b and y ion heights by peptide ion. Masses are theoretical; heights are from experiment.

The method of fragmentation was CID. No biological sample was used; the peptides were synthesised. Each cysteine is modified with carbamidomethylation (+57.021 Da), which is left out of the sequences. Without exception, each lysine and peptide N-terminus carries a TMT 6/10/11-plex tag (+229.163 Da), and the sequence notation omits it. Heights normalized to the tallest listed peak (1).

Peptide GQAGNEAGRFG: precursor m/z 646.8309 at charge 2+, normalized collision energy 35
223.108;0.12 = y_2
254.137;0.01 = y_5 2+
287.192;0.15 = b_1
375.680;0.04 = y_7 2+
379.209;0.06 = y_3
404.191;0.03 = y_8 2+
415.250;0.29 = b_2
436.230;0.08 = y_4
439.709;0.04 = y_9 2+
486.287;0.26 = b_3
507.267;1.00 = y_5
535.781;0.63 = b_9 2+
543.309;0.30 = b_4
609.315;0.65 = b_10 2+
636.310;0.84 = y_6
657.352;0.22 = b_5
750.353;0.08 = y_7
786.394;0.64 = b_6
807.374;0.16 = y_8
857.431;0.22 = b_7
878.411;0.22 = y_9
914.453;0.14 = b_8
1006.470;0.06 = y_10
1070.554;0.03 = b_9

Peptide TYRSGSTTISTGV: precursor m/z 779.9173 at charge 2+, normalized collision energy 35
276.155;0.03 = y_3
331.218;0.05 = b_1
363.187;0.06 = y_4
476.271;0.06 = y_5
491.761;0.04 = b_7 2+
494.281;0.04 = b_2
533.280;0.13 = y_11 2+
542.285;0.37 = b_8 2+
577.319;0.07 = y_6
598.827;0.35 = b_9 2+
642.343;0.89 = b_10 2+
650.382;0.10 = b_3
678.367;0.07 = y_7
692.867;1.00 = b_11 2+
721.378;0.84 = b_12 2+
737.414;0.05 = b_4
765.399;0.09 = y_8
794.436;0.04 = b_5
822.420;0.01 = y_9
881.468;0.04 = b_6
909.452;0.01 = y_10
982.516;0.07 = b_7
1065.553;0.13 = y_11
1083.563;0.20 = b_8
1196.647;0.30 = b_9
1228.617;0.10 = y_12
1283.679;0.14 = b_10
1384.727;0.04 = b_11
1441.748;0.01 = b_12

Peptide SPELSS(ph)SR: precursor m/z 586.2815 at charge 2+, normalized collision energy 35
175.119;0.20 = y_1
258.594;0.06 = y_4 2+
262.151;1.00 = y_2
317.202;0.32 = b_1
379.658;0.06 = y_6 2+
414.255;0.13 = b_2
428.184;0.07 = y_7 2+
429.149;0.15 = y_3
516.181;0.14 = y_4
543.298;0.87 = b_3
629.265;0.17 = y_5
656.382;0.31 = b_4
743.414;0.18 = b_5
758.308;0.17 = y_6
855.361;0.20 = y_7
910.412;0.10 = b_6
997.444;0.15 = b_7

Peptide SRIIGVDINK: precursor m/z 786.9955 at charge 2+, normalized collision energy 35
376.276;0.12 = y_1
473.303;0.09 = b_2
485.798;0.06 = b_7 2+
490.319;0.09 = y_2
586.387;0.05 = b_3
599.361;0.03 = b_9 2+
603.403;0.95 = y_3
628.898;0.03 = y_9 2+
699.471;0.08 = b_4
718.430;0.12 = y_4
756.493;0.11 = b_5
817.498;0.02 = y_5
855.561;0.08 = b_6
874.520;0.10 = y_6
970.588;1.00 = b_7
987.604;0.08 = y_7
1083.672;0.05 = b_8
1100.688;0.11 = y_8
1197.715;0.09 = b_9